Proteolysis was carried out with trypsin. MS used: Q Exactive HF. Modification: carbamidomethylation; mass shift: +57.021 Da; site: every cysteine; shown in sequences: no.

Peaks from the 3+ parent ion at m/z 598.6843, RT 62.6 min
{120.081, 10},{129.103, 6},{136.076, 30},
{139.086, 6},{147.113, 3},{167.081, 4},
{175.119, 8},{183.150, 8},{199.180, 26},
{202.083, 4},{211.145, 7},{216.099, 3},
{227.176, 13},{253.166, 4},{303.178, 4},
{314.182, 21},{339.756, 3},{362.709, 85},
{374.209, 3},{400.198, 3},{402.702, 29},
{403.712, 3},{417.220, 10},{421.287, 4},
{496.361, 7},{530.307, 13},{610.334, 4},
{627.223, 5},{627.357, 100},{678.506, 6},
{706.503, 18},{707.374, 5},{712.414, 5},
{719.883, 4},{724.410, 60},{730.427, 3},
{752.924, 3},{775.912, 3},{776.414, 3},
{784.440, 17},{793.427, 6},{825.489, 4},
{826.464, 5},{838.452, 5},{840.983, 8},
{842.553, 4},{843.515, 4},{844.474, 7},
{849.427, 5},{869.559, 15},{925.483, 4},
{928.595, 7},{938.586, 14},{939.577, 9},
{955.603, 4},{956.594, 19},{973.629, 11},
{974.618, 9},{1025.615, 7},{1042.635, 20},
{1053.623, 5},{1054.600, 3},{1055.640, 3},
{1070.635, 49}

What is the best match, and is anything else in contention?
ILIRPLYSNPPINGAR, very strong

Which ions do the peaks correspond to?
627.357 [y6] | 362.709 [y7(2+)] | 724.410 [y7] | 1070.635 [b9] | 136.076 [imm. Y] | 199.180 [a2] | 314.182 [y6(2+)] | 1042.635 [a9] | 956.594 [b8] | 706.503 [b6] | 784.440 [y14(2+)] | 869.559 [b7] | 938.586 [b8-H2O] | 227.176 [b2] | 530.307 [y5] | 417.220 [y4] | 175.119 [y1] | 840.983 [y15(2+)] | 183.150 [PL-CO internal] | 928.595 [a8] | 211.145 [PL internal] | 496.361 [b4] | 678.506 [a6] | 838.452 [y8] | 610.334 [y6-NH3] | 202.083 [SN internal] | 925.483 [y9] | 303.178 [y3] | 374.209 [PLY internal] | 400.198 [y4-NH3]